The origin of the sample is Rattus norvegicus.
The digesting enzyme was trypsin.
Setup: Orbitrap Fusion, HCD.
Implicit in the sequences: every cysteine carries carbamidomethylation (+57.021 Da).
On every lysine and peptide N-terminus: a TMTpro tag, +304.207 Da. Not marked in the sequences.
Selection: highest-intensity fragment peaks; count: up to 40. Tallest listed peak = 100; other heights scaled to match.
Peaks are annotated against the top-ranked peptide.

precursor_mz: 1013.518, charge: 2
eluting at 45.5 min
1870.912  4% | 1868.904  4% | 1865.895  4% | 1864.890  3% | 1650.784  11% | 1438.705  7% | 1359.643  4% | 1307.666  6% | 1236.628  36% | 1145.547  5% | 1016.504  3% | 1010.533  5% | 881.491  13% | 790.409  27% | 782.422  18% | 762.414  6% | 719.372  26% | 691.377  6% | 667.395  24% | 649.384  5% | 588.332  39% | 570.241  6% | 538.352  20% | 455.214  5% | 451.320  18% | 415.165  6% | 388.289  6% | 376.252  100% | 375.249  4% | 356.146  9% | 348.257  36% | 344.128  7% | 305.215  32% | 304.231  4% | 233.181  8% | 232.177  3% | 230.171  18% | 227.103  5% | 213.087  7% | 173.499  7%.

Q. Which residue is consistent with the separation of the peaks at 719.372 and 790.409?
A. The separation is 71.037, consistent with alanine (A) at residue mass 71.037.

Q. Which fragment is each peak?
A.
451.320	y1 +K
538.352	y2 +S
667.395	y3 +E
782.422	y4 +D
881.491	y5 +V
1010.533	y6 +E
1236.628	y8 +PE
1307.666	y9 +A
1438.705	y10 +M
1650.784	y12 +PD
376.252	b1 +A
588.332	b3 +PD
719.372	b4 +M
790.409	b5 +A
1016.504	b7 +PE
1145.547	b8 +E
1359.643	b10 +VD
649.384	y3-H2O
348.257	a1
691.377	a4
762.414	a5
213.087	PD internal
227.103	PE internal
344.128	PDM internal
356.146	PEE internal
415.165	PDMA internal
455.214	PEEV internal
570.241	PEEVD internal
305.215	cleaved tag

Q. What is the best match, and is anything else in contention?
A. APDMAPEEVDESK (0.99)

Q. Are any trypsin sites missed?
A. Zero missed sites.

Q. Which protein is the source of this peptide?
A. Neurabin-2 (Ppp1r9b, O35274), residues 371 to 383; the same sequence is also encoded elsewhere (other genes: 1).

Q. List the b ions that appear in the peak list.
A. b1, b3, b4, b5, b7, b8 and b10.